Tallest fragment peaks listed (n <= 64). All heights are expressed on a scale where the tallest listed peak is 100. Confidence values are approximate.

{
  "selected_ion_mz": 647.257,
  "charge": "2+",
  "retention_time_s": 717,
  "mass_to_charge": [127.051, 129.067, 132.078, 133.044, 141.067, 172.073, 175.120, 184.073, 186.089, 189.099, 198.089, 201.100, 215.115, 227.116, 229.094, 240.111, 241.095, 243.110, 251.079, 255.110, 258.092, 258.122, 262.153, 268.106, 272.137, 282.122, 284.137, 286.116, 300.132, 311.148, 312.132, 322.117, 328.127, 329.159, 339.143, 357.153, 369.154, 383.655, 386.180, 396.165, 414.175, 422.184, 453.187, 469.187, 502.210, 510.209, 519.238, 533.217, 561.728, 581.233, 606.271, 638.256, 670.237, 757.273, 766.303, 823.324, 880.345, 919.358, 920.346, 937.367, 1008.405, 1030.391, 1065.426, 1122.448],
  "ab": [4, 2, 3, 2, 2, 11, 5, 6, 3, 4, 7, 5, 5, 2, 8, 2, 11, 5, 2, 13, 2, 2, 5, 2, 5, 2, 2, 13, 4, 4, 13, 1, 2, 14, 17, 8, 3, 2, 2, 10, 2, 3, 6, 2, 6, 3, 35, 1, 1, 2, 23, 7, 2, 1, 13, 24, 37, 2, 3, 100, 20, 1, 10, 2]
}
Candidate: GGGGGAGGGC[+57.0215]SPC[+57.0215]SR (0.99)
Mods: carbamidomethylation on C10 and carbamidomethylation on C13 | Chemical formula: C46H76N20O20S2 | Calculated monoisotopic mass: 1292.4986 Da | Protein's organism: Trichoplusia ni | Measured neutral mass: 1292.499 Da | Stretches of unproven order: none
Marked peaks:
y1: 175.12
y2: 262.15
y3: 422.18
y4: 519.24
y5: 606.27
y6: 766.30
y7: 823.32
y8: 880.35
y9: 937.37
y9++: 469.19
y10: 1008.41
y11: 1065.43
y11++: 533.22
y12: 1122.45
y12++: 561.73
b3: 172.07
b4: 229.09
b5: 286.12
b6: 357.15
b7: 414.18
y4-NH3: 502.21
y9-H2O: 919.36
y9-NH3: 920.35
y13-H2O++: 581.23
b5-H2O: 268.11
b6-H2O: 339.14
b7-H2O: 396.17
b8-H2O: 453.19
b9-H2O: 510.21
b10-H2O: 670.24
b11-H2O: 757.27
a4: 201.10
a5: 258.12
a6: 329.16
a7: 386.18
precursor-H2O++: 638.26
GA internal: 129.07
GGA internal: 186.09
GGGA internal: 243.11
PC[+57.0215] internal: 258.09
immonium C(cam): 133.04

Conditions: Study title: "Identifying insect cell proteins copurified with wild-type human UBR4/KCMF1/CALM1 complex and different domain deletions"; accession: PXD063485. Species of origin: Trichoplusia ni. Sample details: strain: High Five cells; material: purified recombinant human UBR4/KCMF1/CALM1 complex with copurified insect proteins; extract: HisTrap affinity and size-exclusion purification. Protease: trypsin. Fragmentation by HCD; spectra measured on Orbitrap Exploris 480.